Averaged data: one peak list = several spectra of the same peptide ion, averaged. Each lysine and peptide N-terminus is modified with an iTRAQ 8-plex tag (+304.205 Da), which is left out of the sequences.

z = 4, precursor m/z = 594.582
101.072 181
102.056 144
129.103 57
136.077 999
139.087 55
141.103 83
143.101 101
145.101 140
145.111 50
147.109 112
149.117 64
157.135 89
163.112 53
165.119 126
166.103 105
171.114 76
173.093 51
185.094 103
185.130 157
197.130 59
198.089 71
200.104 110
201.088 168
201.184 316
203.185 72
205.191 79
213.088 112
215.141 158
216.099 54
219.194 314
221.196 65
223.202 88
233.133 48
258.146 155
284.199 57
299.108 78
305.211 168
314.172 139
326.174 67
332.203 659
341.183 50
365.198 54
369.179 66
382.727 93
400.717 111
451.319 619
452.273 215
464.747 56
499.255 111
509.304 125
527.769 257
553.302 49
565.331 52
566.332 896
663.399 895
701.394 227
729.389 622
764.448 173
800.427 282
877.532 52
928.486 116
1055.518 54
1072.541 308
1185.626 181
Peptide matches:
1. FGGYAQSGLLAEITPDK | firm, 99%
Calculated mass: 2374.2994 Da | Intensity explained: 65% | Residues the ladder does not order: F1-G2, G3-Y4, S7-G8, L10-E12, P15-D16
Peak identities:
- 451.319: y1
- 663.399: y3
- 332.203: y3²⁺
- 764.448: y4
- 382.727: y4²⁺
- 877.532: y5
- 509.304: b2
- 729.389: b4
- 800.427: b5
- 928.486: b6
- 1072.541: b8
- 1185.626: b9
- 1055.518: b8-NH3
- 701.394: a4
- 157.135: internal LA-CO
- 171.114: internal GL
- 173.093: internal AE-CO
- 185.094: internal PD-CO
- 185.130: internal LA
- 197.130: internal IT-H2O
- 198.089: internal QS-H2O
- 200.104: internal AQ
- 201.088: internal AE
- 213.088: internal PD
- 215.141: internal IT
- 216.099: internal QS
- 258.146: internal SGL
- 284.199: internal GLL
- 314.172: internal LAE
- 101.072: Imm-Q
- 102.056: Imm-E
- 136.077: Imm-Y
- 305.211: tag ion

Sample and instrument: Sampled organism(s): Escherichia coli. Fragmentation method: HCD.